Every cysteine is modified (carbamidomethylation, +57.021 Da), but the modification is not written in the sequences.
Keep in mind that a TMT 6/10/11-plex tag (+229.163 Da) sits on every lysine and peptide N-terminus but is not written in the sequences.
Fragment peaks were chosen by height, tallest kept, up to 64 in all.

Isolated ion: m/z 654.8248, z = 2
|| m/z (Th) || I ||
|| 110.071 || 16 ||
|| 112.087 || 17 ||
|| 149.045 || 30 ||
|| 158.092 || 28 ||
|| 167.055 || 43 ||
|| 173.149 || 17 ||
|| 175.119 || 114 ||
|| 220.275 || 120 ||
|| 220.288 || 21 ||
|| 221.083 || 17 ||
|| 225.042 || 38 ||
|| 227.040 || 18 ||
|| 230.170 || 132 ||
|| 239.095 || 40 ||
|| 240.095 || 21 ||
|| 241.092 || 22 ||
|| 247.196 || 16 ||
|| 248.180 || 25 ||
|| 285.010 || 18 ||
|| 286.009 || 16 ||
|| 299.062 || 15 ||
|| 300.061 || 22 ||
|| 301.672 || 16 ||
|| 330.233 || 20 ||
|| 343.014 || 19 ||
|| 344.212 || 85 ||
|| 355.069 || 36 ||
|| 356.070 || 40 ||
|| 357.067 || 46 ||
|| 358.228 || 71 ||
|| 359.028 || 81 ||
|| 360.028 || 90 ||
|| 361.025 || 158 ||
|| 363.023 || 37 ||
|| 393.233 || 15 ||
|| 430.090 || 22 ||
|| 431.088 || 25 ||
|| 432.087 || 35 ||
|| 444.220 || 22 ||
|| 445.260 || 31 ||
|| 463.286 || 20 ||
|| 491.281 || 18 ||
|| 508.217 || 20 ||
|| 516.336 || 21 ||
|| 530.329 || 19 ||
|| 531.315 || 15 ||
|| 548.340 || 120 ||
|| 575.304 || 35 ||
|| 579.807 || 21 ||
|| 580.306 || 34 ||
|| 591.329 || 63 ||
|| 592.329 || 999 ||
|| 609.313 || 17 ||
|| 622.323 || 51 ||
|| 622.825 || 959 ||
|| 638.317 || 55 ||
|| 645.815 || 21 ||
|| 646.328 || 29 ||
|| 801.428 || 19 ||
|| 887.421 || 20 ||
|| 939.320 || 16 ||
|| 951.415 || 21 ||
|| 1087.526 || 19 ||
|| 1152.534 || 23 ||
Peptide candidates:
* QSVGAEGM[Oxidation]ER [fairly high]
Chemical formula: C49[13C]4H90N15[15N]O20S
Error: +0.6 ppm
Bond coverage: 4 of 9
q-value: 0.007
Neutral mass: 1307.635 Da
Peak annotations:
622.825 precursor-CH4SO^2+
230.170 whole tag
175.119 y1
358.228 b1
445.260 b2
158.092 y1-NH3
444.220 y4-CH4SO
951.415 y9
645.815 precursor-H2O^2+
516.336 a3
330.233 a1
887.421 y9-CH4SO
508.217 y4
801.428 b6
112.087 imm R-NH3

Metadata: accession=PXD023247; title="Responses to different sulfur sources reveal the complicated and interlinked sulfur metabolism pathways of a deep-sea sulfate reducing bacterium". The sample originates from Oceanidesulfovibrio marinus. Sample conditions: run type: fraction series; strain: CS1; material: cells. The protein sample was treated with trypsin for digestion. MS/MS on Q Exactive Plus, fragmentation by HCD.